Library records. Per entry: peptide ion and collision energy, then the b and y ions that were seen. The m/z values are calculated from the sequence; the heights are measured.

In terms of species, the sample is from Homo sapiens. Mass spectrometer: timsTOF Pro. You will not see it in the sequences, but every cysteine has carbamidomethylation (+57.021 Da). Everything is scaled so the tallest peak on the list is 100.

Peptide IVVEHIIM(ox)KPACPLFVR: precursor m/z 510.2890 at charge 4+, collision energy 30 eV
[396.215, 21] = y6++;
[421.256, 54] = y3+;
[441.271, 37] = b4+;
[480.260, 30] = y8++;
[534.340, 50] = y4+;
[544.308, 30] = y9++;
[578.330, 14] = b5+;
[617.825, 30] = y10++;
[631.393, 100] = y5+;
[691.414, 8] = b6+;
[704.378, 20] = b12++;
[730.909, 30] = y12++;
[791.423, 41] = y6+;
[799.439, 21] = y13++;
[804.498, 27] = b7+;
[862.460, 39] = y7+;
[951.533, 10] = b8+;
[959.513, 62] = y8+;
[1087.608, 24] = y9+

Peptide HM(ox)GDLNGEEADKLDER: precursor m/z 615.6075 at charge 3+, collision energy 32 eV
[285.102, 69] = b2+;
[304.162, 76] = y2+;
[330.687, 71] = y5++;
[342.123, 71] = b3+;
[371.153, 60] = b7++;
[419.188, 39] = y3+;
[423.719, 82] = y7++;
[435.674, 100] = b8++;
[457.150, 86] = b4+;
[488.241, 72] = y8++;
[532.273, 88] = y4+;
[552.762, 42] = y9++;
[570.234, 65] = b5+;
[581.273, 65] = y10++;
[638.294, 83] = y11++;
[660.367, 11] = y5+;
[684.277, 70] = b6+;
[694.836, 91] = y12++;
[741.298, 75] = b7+;
[771.330, 52] = b14++;
[775.394, 75] = y6+;
[780.860, 81] = y14++;
[846.432, 50] = y7+;
[854.378, 26] = y15++;
[870.341, 57] = b8+;
[975.474, 44] = y8+;
[1104.517, 29] = y9+;
[1161.538, 47] = y10+;
[1185.448, 47] = b11+

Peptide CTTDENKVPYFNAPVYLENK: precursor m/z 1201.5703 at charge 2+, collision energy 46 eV
[390.198, 52] = y3+;
[478.160, 23] = b4+;
[503.282, 77] = y4+;
[607.203, 100] = b5+;
[666.346, 22] = y5+;
[849.341, 26] = b7+;
[862.467, 56] = y7+;
[948.409, 27] = b8+;
[1454.731, 49] = y12+

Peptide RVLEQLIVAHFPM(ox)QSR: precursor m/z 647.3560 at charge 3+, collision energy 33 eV
[317.652, 43] = y5++;
[390.210, 100] = y3+;
[426.769, 52] = b7++;
[459.716, 39] = y7++;
[476.303, 44] = b8++;
[498.303, 13] = b4+;
[537.245, 31] = y4+;
[580.351, 47] = b10++;
[601.311, 42] = y10++;
[626.362, 85] = b5+;
[634.298, 7] = y5+;
[653.885, 65] = b11++;
[657.853, 56] = y11++;
[739.446, 49] = b6+;
[781.366, 46] = y6+;
[852.530, 24] = b7+;
[883.475, 69] = b15++;
[918.425, 16] = y7+;
[951.599, 14] = b8+;
[989.462, 7] = y8+;
[1022.636, 16] = b9+;
[1088.531, 18] = y9+

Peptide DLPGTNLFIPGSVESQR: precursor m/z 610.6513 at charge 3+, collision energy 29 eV
[229.118, 7] = b2+;
[326.171, 2] = b3+;
[383.193, 3] = b4+;
[390.210, 3] = y3+;
[430.217, 5] = y8++;
[484.240, 2] = b5+;
[560.293, 9] = y10++;
[598.283, 12] = b6+;
[711.367, 7] = b7+;
[801.418, 18] = y15++;
[858.436, 2] = b8+;
[859.427, 100] = y8+;
[971.520, 1] = b9+;
[972.511, 1] = y9+;
[1119.579, 8] = y10+;
[1125.594, 4] = b11+